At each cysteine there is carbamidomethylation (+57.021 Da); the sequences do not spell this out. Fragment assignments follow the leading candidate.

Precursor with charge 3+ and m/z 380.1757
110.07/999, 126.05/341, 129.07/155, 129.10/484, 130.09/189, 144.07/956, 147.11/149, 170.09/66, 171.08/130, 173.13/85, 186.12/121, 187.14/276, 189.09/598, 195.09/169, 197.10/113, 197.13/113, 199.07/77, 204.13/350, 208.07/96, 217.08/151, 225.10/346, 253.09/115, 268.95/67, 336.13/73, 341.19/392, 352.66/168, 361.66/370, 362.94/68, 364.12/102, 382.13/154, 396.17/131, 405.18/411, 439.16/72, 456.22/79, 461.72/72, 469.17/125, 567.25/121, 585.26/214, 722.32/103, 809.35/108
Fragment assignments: y_1 +K at 147.11 | y_2 +G at 204.13 | y_3 +H at 341.19 | y_4 +D at 456.22 | y_5 +E at 585.26 | y_6 +H at 722.32 | y_6^2 at 361.66 | y_7 +S at 809.35 | y_7^2 at 405.18 | y_8^2 +L at 461.72 | b_2 +DT at 217.08 | y_1-H2O at 129.10 | y_1-NH3 at 130.09 | y_2-H2O at 186.12 | y_5-H2O at 567.25 | y_6-H2O^2 at 352.66 | y_7-H2O^2 at 396.17 | b_2-H2O at 199.07 | a_2 at 189.09 | internal-HG at 195.09 | internal-SH-CO at 197.10 | internal-SH at 225.10 | internal-DH at 253.09 | internal-HED-H2O at 364.12 | internal-HED at 382.13 | internal-EDHG at 439.16 | internal-SHED at 469.17 | imm H at 110.07
Best hit: DTLSHEDHGK
ID confidence: 99%
Modified residues: none
Molecular formula: C46H71N15O19
Precursor mass error: +0.2 ppm
Matched intensity: 73%
Bond coverage: 8 of 9
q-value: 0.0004
From protein: Serine protease inhibitor A3L (Serpina3l, P05544)
Species: Rattus norvegicus
Stretches of unproven order: D1-T2

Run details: Source organism: Rattus norvegicus. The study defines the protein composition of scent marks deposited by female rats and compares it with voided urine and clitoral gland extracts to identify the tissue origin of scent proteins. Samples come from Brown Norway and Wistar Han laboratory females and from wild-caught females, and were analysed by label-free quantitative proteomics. Recorded for this sample: method: nanoLC-MS/MS, data-dependent acquisition, label-free. Enzymatic digestion was performed using trypsin.